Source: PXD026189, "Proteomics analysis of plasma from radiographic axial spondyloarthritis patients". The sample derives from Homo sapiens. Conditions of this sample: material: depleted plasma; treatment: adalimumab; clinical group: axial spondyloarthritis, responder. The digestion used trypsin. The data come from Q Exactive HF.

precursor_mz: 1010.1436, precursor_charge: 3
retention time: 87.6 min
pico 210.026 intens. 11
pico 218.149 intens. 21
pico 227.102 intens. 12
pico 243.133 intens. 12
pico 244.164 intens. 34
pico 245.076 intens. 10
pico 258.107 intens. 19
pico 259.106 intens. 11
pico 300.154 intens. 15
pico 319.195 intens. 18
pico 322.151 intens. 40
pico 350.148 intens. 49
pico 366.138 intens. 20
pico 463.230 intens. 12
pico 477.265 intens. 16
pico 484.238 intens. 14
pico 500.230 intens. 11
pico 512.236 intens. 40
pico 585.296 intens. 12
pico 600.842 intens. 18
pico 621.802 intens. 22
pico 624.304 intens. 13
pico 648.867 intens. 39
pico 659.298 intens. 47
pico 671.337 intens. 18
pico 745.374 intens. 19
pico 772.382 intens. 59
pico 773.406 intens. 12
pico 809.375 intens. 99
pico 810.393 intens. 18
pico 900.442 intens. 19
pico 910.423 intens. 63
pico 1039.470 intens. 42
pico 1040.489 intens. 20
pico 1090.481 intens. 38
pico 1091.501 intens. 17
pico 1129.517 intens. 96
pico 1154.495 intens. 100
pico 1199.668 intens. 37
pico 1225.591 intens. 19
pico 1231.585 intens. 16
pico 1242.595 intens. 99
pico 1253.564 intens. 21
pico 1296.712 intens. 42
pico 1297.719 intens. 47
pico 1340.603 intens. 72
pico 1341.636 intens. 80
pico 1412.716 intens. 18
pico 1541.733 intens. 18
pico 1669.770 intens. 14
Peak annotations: 218.15 [y(2)]; 319.20 [y(3)]; 477.27 [y(5)]; 624.30 [y(6)]; 809.38 [y(8)]; 910.42 [y(9)]; 1039.47 [y(10)]; 1154.50 [y(11)]; 1253.56 [y(12)]; 1340.60 [y(13)]; 512.24 [b(5)]; 659.30 [b(6)]; 772.38 [b(7)]; 900.44 [b(8)]; 1129.52 [b(10)]; 1242.60 [b(11)]; 1412.72 [b(13)]; 1541.73 [b(14)]; 1225.59 [b(11)-NH3]; 484.24 [a(5)]; 227.10 [internal PE]; 245.08 [internal DE]; 300.15 [internal EGL]
Likeliest peptide: DPEGLFLQDNIVAEFSVDETGQM[+15.9949]SATAK
Probability: 0.98
Other candidates: nothing close
Molecular formula: C130H202N32O49S; Explained intensity: 57%; Bonds covered: 18 of 27; Protein: Retinol-binding protein 4 (RBP4, P02753); Protein's organism: Homo sapiens; Order taken from the database: D1-L5, D9-N10, V12-A13, G21-Q22, S24-A25, A27-K28